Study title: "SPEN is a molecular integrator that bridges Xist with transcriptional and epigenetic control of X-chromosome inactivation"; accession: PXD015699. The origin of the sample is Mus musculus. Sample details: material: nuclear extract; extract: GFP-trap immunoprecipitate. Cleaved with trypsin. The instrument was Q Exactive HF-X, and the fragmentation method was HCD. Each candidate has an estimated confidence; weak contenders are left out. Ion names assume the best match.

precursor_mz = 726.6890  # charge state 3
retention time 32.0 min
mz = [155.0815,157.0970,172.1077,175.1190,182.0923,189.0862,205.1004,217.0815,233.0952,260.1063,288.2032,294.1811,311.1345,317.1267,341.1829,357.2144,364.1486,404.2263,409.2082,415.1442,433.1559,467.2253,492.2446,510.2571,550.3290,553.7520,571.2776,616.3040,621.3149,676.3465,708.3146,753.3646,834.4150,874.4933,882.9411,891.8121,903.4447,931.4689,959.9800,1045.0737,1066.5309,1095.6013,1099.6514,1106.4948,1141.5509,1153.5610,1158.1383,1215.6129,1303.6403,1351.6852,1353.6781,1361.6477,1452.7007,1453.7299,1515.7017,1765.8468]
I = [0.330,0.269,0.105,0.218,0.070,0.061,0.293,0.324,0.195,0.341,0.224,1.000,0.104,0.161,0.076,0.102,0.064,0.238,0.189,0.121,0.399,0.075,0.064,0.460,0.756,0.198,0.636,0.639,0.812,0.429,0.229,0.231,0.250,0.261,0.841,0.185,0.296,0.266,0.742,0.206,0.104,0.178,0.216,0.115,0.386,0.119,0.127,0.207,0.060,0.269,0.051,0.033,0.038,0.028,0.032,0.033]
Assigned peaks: 155.08 int. GP; 175.12 y1; 260.11 b2; 317.13 b3; 404.23 y3; 571.28 y10++; 616.30 y5; 621.31 y17+++; 676.35 y12++; 708.31 b7-H2O; 753.36 y6; 834.42 y15++; 882.94 y16++; 931.47 y17++; 959.98 y18++; 1141.55 y10; 1351.69 y12
Ranking: {"MQGPPSQTPLPGPHHPDQTR": "99%"}
Modified residues: none
Elemental formula: C93H144N30O29S
Error: +0.7 ppm
Cleavages seen: 10 of 19
Taxon: Mus musculus
Residues the ladder does not order: M1-Q2, S6-T8, P9-L10, P11-H14, P16-D17, Q18-T19